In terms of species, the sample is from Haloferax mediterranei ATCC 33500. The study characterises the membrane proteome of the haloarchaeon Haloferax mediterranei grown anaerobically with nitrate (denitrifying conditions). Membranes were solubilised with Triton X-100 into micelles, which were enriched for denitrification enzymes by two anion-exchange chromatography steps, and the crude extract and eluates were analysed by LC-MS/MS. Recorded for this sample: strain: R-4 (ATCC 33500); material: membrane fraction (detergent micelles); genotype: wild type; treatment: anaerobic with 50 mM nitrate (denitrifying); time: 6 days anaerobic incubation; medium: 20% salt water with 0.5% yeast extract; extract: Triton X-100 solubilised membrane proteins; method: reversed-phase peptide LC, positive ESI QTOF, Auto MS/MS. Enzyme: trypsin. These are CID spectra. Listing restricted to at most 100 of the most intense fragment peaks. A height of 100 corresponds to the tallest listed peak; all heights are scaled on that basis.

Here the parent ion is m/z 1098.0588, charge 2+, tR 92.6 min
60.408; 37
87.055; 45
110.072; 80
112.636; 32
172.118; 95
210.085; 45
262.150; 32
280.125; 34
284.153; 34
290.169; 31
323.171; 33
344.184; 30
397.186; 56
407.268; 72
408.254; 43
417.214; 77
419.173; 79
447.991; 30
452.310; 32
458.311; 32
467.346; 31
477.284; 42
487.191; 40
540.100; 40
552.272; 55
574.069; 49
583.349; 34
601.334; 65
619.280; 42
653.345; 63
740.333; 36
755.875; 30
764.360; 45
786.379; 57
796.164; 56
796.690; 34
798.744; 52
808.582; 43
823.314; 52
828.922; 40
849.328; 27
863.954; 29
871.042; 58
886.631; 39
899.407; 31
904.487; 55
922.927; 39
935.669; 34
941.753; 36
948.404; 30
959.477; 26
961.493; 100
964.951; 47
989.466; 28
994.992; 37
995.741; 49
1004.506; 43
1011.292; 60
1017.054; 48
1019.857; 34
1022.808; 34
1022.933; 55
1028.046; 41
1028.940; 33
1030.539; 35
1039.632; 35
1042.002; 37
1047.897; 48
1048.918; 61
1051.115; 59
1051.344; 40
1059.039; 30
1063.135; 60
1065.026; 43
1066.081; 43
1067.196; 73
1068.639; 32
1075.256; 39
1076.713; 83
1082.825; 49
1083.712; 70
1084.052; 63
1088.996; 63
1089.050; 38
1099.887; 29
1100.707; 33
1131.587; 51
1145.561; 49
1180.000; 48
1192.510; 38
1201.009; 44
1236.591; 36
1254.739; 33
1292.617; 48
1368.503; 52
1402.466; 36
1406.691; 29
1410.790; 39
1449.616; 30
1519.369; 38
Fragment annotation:
- y3 +QNR, 417.21
- y5 +AL, 601.33
- y9, 959.48
- y10 +A, 1030.54
- y11 +D, 1145.56
- y12 +F, 1292.62
- y16^2, 863.95
- b6, 653.35
- prec-H2O^2, 1089.05
- immonium N, 87.06
- immonium H, 110.07
Leading candidate: LPEEAIHLFDAATGEALQNR (probable, 90%)
PTMs: none | Chemical formula: C96H151N27O32 | Precursor error: +0.5 ppm | Bond coverage: 8 of 19 | Species: Haloferax mediterranei | Order not fixed by the main ion series: L1-E4, A5-I6, H7-L8, A12-E15, A16-L17, Q18-R20